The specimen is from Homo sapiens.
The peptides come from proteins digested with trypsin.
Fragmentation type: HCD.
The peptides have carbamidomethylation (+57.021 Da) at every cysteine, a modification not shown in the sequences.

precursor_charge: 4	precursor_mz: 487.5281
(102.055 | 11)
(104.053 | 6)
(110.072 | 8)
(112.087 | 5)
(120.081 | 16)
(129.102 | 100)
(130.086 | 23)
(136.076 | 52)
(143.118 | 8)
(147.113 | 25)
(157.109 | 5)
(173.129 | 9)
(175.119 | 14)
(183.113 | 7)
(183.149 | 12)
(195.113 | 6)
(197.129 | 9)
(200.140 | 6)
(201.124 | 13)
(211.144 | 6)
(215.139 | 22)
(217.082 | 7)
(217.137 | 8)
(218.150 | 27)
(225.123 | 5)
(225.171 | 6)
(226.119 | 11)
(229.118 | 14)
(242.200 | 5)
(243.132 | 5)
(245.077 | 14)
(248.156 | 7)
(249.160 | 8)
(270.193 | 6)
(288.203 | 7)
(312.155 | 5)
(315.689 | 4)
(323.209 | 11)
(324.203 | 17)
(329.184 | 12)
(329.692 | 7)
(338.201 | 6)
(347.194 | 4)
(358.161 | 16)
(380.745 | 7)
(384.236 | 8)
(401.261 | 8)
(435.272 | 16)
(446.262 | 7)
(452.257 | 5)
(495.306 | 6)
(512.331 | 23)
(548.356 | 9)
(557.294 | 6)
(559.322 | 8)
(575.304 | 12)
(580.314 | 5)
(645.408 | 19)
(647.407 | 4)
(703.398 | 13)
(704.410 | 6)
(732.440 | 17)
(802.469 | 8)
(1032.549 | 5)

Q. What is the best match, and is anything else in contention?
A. RINKYLDEIVKEVEAK
Confidence: very high, 99%

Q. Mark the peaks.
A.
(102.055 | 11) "E immonium"
(104.053 | 6) "?"
(110.072 | 8) "?"
(112.087 | 5) "R-NH3 immonium"
(120.081 | 16) "?"
(129.102 | 100) "y1-H2O"
(130.086 | 23) "y1-NH3"
(136.076 | 52) "Y immonium"
(143.118 | 8) "?"
(147.113 | 25) "y1"
(157.109 | 5) "?"
(173.129 | 9) "?"
(175.119 | 14) "?"
(183.113 | 7) "?"
(183.149 | 12) "?"
(195.113 | 6) "?"
(197.129 | 9) "?"
(200.140 | 6) "y2-H2O"
(201.124 | 13) "y2-NH3"
(211.144 | 6) "?"
(215.139 | 22) "?"
(217.082 | 7) "?"
(217.137 | 8) "?"
(218.150 | 27) "y2"
(225.123 | 5) "?"
(225.171 | 6) "?"
(226.119 | 11) "?"
(229.118 | 14) "?"
(242.200 | 5) "a2"
(243.132 | 5) "?"
(245.077 | 14) "?"
(248.156 | 7) "b4-NH3^2+"
(249.160 | 8) "?"
(270.193 | 6) "b2"
(288.203 | 7) "?"
(312.155 | 5) "?"
(315.689 | 4) "?"
(323.209 | 11) "?"
(324.203 | 17) "?"
(329.184 | 12) "y3-H2O"
(329.692 | 7) "?"
(338.201 | 6) "b5^2+"
(347.194 | 4) "y3"
(358.161 | 16) "internal LDE"
(380.745 | 7) "?"
(384.236 | 8) "b3"
(401.261 | 8) "?"
(435.272 | 16) "?"
(446.262 | 7) "y4"
(452.257 | 5) "b7^2+"
(495.306 | 6) "b4-NH3"
(512.331 | 23) "b4"
(548.356 | 9) "?"
(557.294 | 6) "y5-H2O"
(559.322 | 8) "?"
(575.304 | 12) "y5"
(580.314 | 5) "y10^2+"
(645.408 | 19) "?"
(647.407 | 4) "?"
(703.398 | 13) "y6"
(704.410 | 6) "?"
(732.440 | 17) "?"
(802.469 | 8) "y7"
(1032.549 | 5) "b8"

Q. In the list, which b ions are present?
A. b2, b3, b4, b5, b7 and b8.

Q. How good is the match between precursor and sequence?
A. A theoretical m/z of 487.5282 puts the error at -0.2 ppm.

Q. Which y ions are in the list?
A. y1, y2, y3, y4, y5, y6, y7 and y10.

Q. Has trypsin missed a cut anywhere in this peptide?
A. 3 skipped, after R1, K4 and K11.